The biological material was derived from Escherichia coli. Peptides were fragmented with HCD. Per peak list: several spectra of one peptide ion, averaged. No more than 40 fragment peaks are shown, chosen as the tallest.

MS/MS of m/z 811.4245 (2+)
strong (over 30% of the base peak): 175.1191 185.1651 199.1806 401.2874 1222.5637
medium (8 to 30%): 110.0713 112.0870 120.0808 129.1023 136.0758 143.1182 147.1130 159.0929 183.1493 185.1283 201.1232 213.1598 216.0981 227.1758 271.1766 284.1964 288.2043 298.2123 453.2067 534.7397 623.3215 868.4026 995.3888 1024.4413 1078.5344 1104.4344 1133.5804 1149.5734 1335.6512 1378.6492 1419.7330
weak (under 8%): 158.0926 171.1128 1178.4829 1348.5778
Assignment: LIAMAENMPIDILR and a sodium ion in place of a proton (+21.982 Da), position not fixed by the fragments
ID confidence: 0.90
Fragment assignments:
y1 +R: 175.1191
y2 +L: 288.2043
y3 +I: 401.2874
b2 +LI: 227.1758
b3 +A: 298.2123
y1-NH3: 158.0926
y2-NH3: 271.1766
y12-NH3: 1378.6492
a2: 199.1806
immonium R-NH3: 112.0870